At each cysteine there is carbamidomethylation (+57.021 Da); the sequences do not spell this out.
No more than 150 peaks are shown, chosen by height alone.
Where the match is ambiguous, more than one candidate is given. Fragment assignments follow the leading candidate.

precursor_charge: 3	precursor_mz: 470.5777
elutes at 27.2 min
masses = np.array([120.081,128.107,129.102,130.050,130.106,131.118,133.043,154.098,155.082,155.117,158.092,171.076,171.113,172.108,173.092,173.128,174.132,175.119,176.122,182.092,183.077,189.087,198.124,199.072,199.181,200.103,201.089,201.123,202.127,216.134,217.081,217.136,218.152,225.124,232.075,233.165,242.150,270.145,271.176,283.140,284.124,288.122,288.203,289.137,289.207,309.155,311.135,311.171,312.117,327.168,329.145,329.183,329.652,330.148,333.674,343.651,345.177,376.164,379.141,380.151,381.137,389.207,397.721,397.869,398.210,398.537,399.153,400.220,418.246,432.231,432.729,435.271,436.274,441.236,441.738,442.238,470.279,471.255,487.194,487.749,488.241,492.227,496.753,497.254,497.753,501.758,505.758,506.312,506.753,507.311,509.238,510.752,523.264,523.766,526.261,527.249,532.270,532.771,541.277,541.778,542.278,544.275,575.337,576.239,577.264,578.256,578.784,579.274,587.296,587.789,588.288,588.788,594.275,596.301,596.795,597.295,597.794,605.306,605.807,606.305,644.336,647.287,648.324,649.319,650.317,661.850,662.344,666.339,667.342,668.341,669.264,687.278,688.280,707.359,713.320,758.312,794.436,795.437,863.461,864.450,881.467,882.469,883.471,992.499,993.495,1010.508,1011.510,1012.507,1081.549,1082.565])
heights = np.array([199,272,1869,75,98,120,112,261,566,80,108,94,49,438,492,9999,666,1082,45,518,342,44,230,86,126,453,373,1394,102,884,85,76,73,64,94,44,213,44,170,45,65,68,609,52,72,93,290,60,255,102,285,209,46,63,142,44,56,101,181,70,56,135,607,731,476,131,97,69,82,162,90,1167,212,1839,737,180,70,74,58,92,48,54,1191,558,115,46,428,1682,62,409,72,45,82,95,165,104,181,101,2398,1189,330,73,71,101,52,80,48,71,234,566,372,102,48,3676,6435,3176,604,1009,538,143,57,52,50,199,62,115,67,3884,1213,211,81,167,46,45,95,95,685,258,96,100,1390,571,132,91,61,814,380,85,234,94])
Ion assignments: 120.081 (imm. F); 133.043 (imm. C(cam)); 158.092 (y1-NH3); 172.108 (internal-QA-CO); 173.092 (internal-AE-CO); 173.128 (a2); 174.132 (a2 isotope); 175.119 (y1); 176.122 (y1 isotope); 183.077 (internal-AE-H2O); 189.087 (internal-ES-CO); 198.124 (internal-SK-H2O); 199.072 (internal-ES-H2O); 200.103 (internal-QA); 201.089 (internal-AE); 201.123 (b2); 202.127 (b2 isotope); 216.134 (internal-SK); 217.081 (internal-ES); 217.136 (internal-SK isotope); 232.075 (internal-CA); 242.150 (internal-LQ); 271.176 (y2-NH3); 288.203 (y2); 289.207 (y2 isotope); 311.135 (internal-QAE-H2O); 311.171 (b3-H2O); 327.168 (internal-ESK-H2O); 329.145 (internal-QAE); 329.183 (b3); 330.148 (internal-QAE isotope); 333.674 (y5^2); 345.177 (internal-ESK); 376.164 (internal-SKC); 379.141 (internal-CAF); 389.207 (y6-NH3^2); 397.721 (y6^2); 400.220 (b4); 418.246 (y3-NH3); 432.231 (y7-H2O^2); 432.729 (y7-H2O^2 isotope); 435.271 (y3); 436.274 (y3 isotope); 441.236 (y7^2); 441.738 (y7^2 isotope); 442.238 (y7^2 2nd isotope); 492.227 (internal-CAFL); 496.753 (y8-H2O^2); 497.254 (y8-H2O^2 isotope); 497.753 (y8-H2O^2 2nd isotope); 505.758 (y8^2); 506.312 (y4); 507.311 (y4 isotope); 532.270 (y9-H2O^2); 532.771 (y9-H2O^2 isotope); 541.277 (y9^2); 541.778 (y9^2 isotope); 542.278 (y9^2 2nd isotope); 596.301 (y10-H2O^2); 596.795 (y10-NH3^2); 597.295 (y10-NH3^2 isotope); 597.794 (y10-NH3^2 2nd isotope); 605.306 (y10^2); 605.807 (y10^2 isotope); 606.305 (y10^2 2nd isotope); 649.319 (y5-NH3); 650.317 (y5-NH3 isotope); 661.850 (y11^2); 666.339 (y5); 667.342 (y5 isotope); 668.341 (y5 2nd isotope); 794.436 (y6); 795.437 (y6 isotope); 863.461 (y7-H2O); 881.467 (y7); 882.469 (y7 isotope); 883.471 (y7 2nd isotope); 992.499 (y8-H2O); 993.495 (y8-H2O isotope); 1010.508 (y8); 1011.510 (y8 isotope); 1012.507 (y8 2nd isotope); 1081.549 (y9)
First choice: SLQAESKCAFLR (near certain, 99%)
Mods: only the fixed ones
Error: -1.4 ppm
Observed mass: 1408.711 Da
Residues whose order the peaks leave open: none

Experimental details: The sample: run type: standard. Precursor fragmentation: HCD. The peptides are synthetic standards.